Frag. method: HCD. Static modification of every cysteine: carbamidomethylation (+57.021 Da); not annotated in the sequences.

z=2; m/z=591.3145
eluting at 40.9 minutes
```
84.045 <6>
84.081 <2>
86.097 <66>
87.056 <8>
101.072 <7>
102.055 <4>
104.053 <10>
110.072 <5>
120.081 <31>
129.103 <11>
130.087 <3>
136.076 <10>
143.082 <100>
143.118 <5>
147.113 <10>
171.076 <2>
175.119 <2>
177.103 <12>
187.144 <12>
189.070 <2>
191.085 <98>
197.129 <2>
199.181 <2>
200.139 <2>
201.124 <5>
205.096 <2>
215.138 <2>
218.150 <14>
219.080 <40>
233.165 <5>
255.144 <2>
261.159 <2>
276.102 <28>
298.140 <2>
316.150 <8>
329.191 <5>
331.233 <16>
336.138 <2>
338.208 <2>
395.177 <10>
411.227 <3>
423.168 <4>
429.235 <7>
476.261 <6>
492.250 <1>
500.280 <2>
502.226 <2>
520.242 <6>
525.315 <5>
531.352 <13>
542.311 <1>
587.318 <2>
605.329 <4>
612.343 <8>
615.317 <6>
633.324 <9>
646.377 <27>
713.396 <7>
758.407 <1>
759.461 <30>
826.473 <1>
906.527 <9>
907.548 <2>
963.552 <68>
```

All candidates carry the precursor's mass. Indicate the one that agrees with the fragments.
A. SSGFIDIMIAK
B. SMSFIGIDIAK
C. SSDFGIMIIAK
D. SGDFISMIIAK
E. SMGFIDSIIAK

E, i.e. SMGFIDSIIAK.

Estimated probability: 0.99
Peaks accounted for: imm K-17 (84.081), imm L/I (86.097), imm M (104.053), imm F (120.081), y1-18 (129.103), y1-17 (130.087), y1 (147.113), int GF-28 (177.103), int MG (189.070), a2 (191.085), y2-18 (200.139), y2-17 (201.124), int GF (205.096), y2 (218.150), b2 (219.080), int FI-28 (233.165), int FI (261.159), b3 (276.102), int IDS-18 (298.140), int IDS (316.150), y3 (331.233), int MGF (336.138), a4 (395.177), b4 (423.168), int IDSI (429.235), y5 (531.352), y6 (646.377), y7 (759.461), y8 (906.527), y9 (963.552)